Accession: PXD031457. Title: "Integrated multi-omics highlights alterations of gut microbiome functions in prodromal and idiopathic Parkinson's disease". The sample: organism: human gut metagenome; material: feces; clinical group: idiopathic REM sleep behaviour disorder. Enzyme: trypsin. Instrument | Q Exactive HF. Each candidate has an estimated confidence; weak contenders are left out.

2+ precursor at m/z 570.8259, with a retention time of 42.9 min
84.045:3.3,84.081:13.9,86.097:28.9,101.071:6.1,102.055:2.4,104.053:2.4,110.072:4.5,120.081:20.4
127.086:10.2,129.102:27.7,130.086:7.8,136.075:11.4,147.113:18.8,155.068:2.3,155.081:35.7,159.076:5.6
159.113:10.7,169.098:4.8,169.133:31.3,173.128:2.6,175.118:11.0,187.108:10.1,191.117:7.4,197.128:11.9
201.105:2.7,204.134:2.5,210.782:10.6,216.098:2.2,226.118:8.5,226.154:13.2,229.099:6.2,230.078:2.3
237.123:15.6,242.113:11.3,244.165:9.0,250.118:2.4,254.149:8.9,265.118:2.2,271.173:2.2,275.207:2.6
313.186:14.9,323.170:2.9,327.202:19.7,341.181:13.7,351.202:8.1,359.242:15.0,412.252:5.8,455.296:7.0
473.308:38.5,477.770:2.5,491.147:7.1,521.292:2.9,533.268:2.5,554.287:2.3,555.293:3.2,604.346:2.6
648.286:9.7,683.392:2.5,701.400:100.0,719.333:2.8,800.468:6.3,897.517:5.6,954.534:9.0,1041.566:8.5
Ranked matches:
1. VSGPVPMPTKK	confident
Chemical formula: C51H89N13O14S
Monoisotopic mass: 1139.6373 Da
Mass error: -0.0 ppm
Measured neutral mass: 1139.637 Da
Residues the ladder does not order: P8-T9
Interpreted peaks: 84.08 (imm K-NH3) | 104.05 (imm M) | 127.09 (internal-GP-CO) | 129.10 (y1-H2O) | 130.09 (y1-NH3) | 147.11 (y1) | 155.08 (internal-GP) | 159.11 (a2) | 169.10 (b2-H2O) | 169.13 (internal-PV-CO) | 187.11 (b2) | 197.13 (internal-PV) | 201.11 (internal-PM-CO) | 226.12 (b3-H2O) | 229.10 (internal-PM) | 242.11 (internal-SGP) | 254.15 (internal-GPV) | 275.21 (y2) | 313.19 (a4) | 323.17 (b4-H2O) | 327.20 (internal-PTK) | 341.18 (b4) | 351.20 (y6(2+)) | 455.30 (y4-H2O) | 473.31 (y4) | 477.77 (y9(2+)) | 521.29 (y10(2+)) | 555.29 (internal-PMPTK) | 604.35 (y5) | 683.39 (y6-H2O) | 701.40 (y6) | 800.47 (y7) | 897.52 (y8) | 954.53 (y9) | 1041.57 (y10)